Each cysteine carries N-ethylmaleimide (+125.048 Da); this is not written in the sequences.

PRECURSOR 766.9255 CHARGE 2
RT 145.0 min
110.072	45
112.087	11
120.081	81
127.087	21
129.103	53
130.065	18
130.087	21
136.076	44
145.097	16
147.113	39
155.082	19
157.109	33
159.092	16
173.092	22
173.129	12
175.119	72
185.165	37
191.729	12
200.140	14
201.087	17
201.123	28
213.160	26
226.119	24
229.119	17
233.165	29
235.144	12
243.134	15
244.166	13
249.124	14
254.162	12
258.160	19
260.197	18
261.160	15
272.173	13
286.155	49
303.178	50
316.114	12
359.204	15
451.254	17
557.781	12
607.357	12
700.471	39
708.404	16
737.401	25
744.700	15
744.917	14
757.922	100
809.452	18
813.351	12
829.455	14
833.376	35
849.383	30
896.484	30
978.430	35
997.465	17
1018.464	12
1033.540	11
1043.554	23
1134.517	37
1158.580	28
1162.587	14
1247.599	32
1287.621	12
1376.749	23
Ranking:
#1 RPYTAEDVVTILR (confidence 90%)
Calculated monoisotopic mass: 1531.8358 Da
Mass error: +0.4 ppm
Share of listed intensity explained: 24%
Bonds covered: 4 of 12
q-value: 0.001
Protein match: Sodium-dependent transporter bedraggled (bdg, Q0E961)
Observed mass: 1531.836 Da
Order not shown by the fragments: Y3-D7, V8-L12
Peak identities: 112.087 [R-NH3 immonium]; 136.076 [Y immonium]; 157.109 [y1-H2O]; 175.119 [y1]; 254.162 [b2]; 316.114 [int(AED)]; 557.781 [b10-H2O++]; 700.471 [y6]; 757.922 [precursor-H2O++]; 833.376 [b7]; 1376.749 [y12]

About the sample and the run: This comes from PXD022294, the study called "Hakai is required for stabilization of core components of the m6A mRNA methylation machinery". Species sampled: Drosophila melanogaster. Experimental condition: strain: S2R+; material: cells; genotype: control knockdown (lacZ dsRNA). Digestion of the proteins employed trypsin. The fragmentation method was HCD, and the measurements were made on Q Exactive Plus.